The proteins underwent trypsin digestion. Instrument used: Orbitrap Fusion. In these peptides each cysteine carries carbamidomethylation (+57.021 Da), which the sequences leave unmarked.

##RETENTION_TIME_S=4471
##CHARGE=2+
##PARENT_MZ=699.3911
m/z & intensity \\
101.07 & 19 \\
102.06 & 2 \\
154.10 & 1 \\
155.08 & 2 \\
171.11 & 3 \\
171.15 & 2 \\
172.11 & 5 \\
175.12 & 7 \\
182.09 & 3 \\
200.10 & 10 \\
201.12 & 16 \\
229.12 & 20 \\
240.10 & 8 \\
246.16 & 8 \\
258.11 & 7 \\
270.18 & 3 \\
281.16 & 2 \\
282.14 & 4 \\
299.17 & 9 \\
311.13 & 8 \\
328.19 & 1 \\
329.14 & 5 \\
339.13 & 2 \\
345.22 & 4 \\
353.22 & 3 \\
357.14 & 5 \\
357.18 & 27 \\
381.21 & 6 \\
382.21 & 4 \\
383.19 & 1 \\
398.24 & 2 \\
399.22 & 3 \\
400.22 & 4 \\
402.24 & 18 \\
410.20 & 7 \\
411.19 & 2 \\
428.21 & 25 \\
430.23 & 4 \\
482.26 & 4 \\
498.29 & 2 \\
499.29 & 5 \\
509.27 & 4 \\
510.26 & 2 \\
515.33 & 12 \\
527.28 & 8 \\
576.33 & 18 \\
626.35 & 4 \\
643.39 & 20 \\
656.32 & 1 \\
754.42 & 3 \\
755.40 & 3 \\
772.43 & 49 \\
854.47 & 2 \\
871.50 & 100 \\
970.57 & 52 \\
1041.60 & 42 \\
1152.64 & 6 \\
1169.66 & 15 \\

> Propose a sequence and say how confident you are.
VEQAVVEQLGVAR [firm]

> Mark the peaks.
101.07 imm Q, 102.06 imm E, 171.11 int AV, 172.11 int QA-CO, 175.12 y1, 200.10 int QA, 201.12 a2, 229.12 b2, 240.10 int EQ-H2O, 246.16 y2, 258.11 int EQ, 270.18 int AVV, 299.17 int QAV, 311.13 int EQA-H2O, 329.14 int EQA, 345.22 y3, 357.18 b3, 398.24 int QAVV, 399.22 int AVVE, 400.22 a4, 402.24 y4, 410.20 b4-H2O, 411.19 b4-NH3, 428.21 b4, 499.29 a5, 509.27 b5-H2O, 510.26 b5-NH3, 515.33 y5, 527.28 b5, 576.33 y11-H2O²⁺, 626.35 b6, 643.39 y6, 754.42 y7-H2O, 772.43 y7, 854.47 y8-NH3, 871.50 y8, 970.57 y9, 1041.60 y10, 1169.66 y11

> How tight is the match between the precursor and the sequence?
By calculation the m/z is 699.3910, which means an error of +0.2 ppm.